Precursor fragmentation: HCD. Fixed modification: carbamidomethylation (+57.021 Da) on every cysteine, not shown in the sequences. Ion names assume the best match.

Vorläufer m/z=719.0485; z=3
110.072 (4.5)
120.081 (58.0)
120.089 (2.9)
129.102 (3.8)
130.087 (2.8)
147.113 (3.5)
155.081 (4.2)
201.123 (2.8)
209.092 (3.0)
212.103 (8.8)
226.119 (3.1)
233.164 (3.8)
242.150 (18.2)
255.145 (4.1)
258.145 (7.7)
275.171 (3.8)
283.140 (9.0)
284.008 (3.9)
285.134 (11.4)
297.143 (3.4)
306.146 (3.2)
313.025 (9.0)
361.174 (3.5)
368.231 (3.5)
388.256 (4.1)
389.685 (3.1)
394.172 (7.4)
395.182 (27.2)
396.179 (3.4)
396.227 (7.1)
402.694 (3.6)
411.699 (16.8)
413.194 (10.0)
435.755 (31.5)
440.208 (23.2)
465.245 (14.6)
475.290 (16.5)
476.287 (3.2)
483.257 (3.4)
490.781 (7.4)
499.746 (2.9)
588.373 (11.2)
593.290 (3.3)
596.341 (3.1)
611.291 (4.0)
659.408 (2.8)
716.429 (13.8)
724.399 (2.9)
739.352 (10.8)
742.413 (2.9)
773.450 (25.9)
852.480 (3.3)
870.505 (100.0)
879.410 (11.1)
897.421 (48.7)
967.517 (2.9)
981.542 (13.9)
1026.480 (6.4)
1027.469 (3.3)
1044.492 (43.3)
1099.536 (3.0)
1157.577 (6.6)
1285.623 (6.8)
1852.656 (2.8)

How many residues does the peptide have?
20 residues.

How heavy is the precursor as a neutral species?
Subtract 1.00728 from the m/z and multiply the result by 3: 2154.124 Da.

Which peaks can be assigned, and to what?
- 147.113: y1
- 275.171: y2
- 388.256: y3
- 475.290: y4
- 588.373: y5
- 659.408: y6
- 716.429: y7
- 773.450: y8
- 870.505: y9
- 435.755: y9++
- 285.134: b2
- 413.194: b3
- 611.291: b5
- 306.146: b5++
- 739.352: b6
- 897.421: b8
- 1044.492: b9
- 1157.577: b10
- 1285.623: b11
- 129.102: y1-H2O
- 130.087: y1-NH3
- 258.145: y2-NH3
- 852.480: y9-H2O
- 981.542: y10-NH3
- 490.781: y10-H2O++
- 395.182: b3-H2O
- 593.290: b5-H2O
- 297.143: b5-H2O++
- 361.174: b6-H2O++
- 411.699: b7-H2O++
- 879.410: b8-H2O
- 440.208: b8-H2O++
- 1026.480: b9-H2O
- 1027.469: b9-NH3
- 155.081: internal PG
- 201.123: internal LS
- 212.103: internal PGG
- 226.119: internal QP
- 242.150: internal LQ
- 283.140: internal QPG
- 396.227: internal LQPG
- 483.257: internal PGGALS
- 110.072: immonium H
- 120.081: immonium F

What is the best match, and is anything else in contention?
{"HFQPTQTGFLQPGGALSLQK": "99%"}